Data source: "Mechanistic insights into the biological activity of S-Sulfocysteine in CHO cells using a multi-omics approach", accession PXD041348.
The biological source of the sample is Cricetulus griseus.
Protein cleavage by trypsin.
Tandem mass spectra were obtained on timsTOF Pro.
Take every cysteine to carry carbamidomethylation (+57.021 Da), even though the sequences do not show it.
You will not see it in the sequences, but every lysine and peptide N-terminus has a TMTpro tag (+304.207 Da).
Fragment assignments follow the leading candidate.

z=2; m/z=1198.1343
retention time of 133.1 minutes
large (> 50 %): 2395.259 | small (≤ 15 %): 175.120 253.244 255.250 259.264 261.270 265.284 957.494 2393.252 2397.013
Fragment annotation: 175.120 [y1]; 957.494 [y8]; 2395.259 [parent]
Top candidate: VAASCGAIQYIPTELDQVR
Estimated confidence: 60%